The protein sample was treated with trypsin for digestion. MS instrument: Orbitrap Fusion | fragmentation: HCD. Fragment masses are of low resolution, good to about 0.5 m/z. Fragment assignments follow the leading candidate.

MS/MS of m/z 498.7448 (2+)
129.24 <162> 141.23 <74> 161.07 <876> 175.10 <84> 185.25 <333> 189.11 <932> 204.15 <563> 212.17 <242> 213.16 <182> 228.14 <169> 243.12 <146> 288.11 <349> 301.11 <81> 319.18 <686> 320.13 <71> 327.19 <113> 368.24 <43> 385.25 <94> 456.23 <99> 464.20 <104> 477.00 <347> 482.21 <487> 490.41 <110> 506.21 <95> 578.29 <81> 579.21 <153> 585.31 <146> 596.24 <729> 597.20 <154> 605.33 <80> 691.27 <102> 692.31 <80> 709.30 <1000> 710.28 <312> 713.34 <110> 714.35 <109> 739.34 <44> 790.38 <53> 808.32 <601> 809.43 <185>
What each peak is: 161.07 [a2], 189.11 [b2], 204.15 [y2], 288.11 [b3], 301.11 [y3-H2O], 319.18 [y3], 464.20 [y4-H2O], 482.21 [y4], 579.21 [y5-NH3], 596.24 [y5], 597.20 [y5 13C], 709.30 [y6], 710.28 [y6 13C], 790.38 [y7-H2O], 808.32 [y7], 809.43 [y7 13C]
Matches:
#1 GMVLNYN[+0.9840]GK 99%
Modifications: deamidation on N7
Molecular formula: C43H69N11O14S
Monoisotopic mass: 995.4746 Da
Precursor mass error: +0.4 ppm
Intensity explained: 70%
Measured neutral mass: 995.475 Da